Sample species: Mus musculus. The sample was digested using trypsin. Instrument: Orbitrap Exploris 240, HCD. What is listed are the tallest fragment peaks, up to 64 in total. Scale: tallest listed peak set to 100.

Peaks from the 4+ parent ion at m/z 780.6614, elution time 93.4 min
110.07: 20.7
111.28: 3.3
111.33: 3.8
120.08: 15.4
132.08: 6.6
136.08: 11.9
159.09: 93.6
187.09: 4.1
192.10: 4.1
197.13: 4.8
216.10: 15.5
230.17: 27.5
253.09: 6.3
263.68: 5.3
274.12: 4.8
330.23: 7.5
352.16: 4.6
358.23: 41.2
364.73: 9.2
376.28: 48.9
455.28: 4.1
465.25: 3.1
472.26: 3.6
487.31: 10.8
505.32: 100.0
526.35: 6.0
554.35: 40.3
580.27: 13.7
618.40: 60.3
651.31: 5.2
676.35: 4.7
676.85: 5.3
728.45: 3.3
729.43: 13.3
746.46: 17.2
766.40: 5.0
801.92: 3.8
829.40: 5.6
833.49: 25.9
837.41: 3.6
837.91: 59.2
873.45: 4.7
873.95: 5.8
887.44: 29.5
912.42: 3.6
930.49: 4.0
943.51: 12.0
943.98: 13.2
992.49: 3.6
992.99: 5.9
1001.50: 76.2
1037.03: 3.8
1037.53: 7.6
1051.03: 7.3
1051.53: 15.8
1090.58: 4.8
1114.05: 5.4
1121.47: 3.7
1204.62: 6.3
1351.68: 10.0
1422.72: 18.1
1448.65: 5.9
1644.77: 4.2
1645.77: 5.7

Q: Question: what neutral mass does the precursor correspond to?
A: It is 3118.616 Da, since (m/z − 1.00728) × 4 gives that value.

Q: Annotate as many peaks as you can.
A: 110.07 (H immonium), 120.08 (F immonium), 136.08 (Y immonium), 159.09 (W immonium), 197.13 (int(PV)), 216.10 (int(SQ)), 230.17 (intact tag), 253.09 (int(HD)), 274.12 (int(WS)), 330.23 (a1), 352.16 (int(HDV)), 358.23 (b1), 364.73 (y4-H2O²⁺), 376.28 (y1), 455.28 (b2), 465.25 (int(HDVL)), 487.31 (y2-H2O), 505.32 (y2), 526.35 (a3), 554.35 (b3), 618.40 (y3), 728.45 (y4-H2O), 729.43 (y4-NH3), 746.46 (y4), 829.40 (b12-NH3²⁺), 833.49 (y5), 837.91 (b12²⁺), 887.44 (b13²⁺), 943.51 (b6), 943.98 (b14²⁺), 992.49 (b15-H2O²⁺), 992.99 (b15-NH3²⁺), 1001.50 (b15²⁺), 1051.03 (b16²⁺), 1051.53 (b16²⁺ iso1), 1090.58 (b7), 1204.62 (b8), 1351.68 (b9), 1422.72 (b10)

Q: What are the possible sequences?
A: [TMT6plex]-QPVPEYFNFAHDVLDVWSQLEK[TMT6plex] 0.99

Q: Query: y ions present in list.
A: y1, y2, y3, y4 and y5.

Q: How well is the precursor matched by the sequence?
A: The m/z calculates to 780.6615, so the error is -0.2 ppm.

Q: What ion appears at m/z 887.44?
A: The signal at m/z 887.44 corresponds to b13²⁺, namely the first 13 residues (QPVPEYFNFAHDV), charge 2+.

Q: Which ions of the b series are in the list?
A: b1, b2, b3, b6, b7, b8, b9, b10, b12, b13, b14, b15 and b16.